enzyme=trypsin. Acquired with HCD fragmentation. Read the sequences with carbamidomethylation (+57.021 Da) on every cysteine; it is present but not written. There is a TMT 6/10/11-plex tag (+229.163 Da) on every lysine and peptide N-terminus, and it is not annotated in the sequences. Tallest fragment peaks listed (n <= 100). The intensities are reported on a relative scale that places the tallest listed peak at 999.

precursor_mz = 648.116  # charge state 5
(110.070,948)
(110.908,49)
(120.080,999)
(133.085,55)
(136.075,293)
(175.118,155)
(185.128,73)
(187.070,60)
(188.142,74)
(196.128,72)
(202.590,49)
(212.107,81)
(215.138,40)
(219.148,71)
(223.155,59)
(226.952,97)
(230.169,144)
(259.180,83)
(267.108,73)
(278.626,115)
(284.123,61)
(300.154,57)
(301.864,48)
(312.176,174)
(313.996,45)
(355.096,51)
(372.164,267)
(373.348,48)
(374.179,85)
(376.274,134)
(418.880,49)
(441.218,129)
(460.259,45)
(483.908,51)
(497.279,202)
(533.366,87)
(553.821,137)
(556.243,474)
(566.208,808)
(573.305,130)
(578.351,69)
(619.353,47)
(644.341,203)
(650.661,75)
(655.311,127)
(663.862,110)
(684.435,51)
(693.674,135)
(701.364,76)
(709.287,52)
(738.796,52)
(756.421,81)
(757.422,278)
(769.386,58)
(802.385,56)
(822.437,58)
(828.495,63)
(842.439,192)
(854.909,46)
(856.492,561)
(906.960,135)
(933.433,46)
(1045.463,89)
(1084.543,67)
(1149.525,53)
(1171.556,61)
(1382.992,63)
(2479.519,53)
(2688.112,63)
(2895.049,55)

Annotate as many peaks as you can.
175.12 → y(1)
312.18 → y(2)
441.22 → y(3)
556.24 → y(4)
278.63 → y(4)^2+
655.31 → y(5)
802.39 → y(6)
1045.46 → y(9)
573.31 → b(3)
644.34 → b(4)
757.42 → b(5)
856.49 → b(6)
497.28 → b(7)^2+
553.82 → b(8)^2+
663.86 → b(10)^2+
842.44 → b(13)^2+
906.96 → b(14)^2+
650.66 → b(15)^3+
693.67 → b(16)^3+
769.39 → b(19)^3+
212.11 → y(3)-H2O^2+
828.50 → a(6)
185.13 → internal-AL
187.07 → internal-DA
267.11 → internal-EH
300.15 → internal-DAL
110.07 → imm(H)
120.08 → imm(F)
136.08 → imm(Y)
230.17 → intact tag

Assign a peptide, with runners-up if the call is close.
1. EVDALVHLYGLEDEHELGGEFVDEHR: 99%

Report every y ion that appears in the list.
y1, y2, y3, y4, y5, y6 and y9.

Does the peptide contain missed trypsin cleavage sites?
None present.

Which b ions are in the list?
b3, b4, b5, b6, b7, b8, b10, b13, b14, b15, b16 and b19.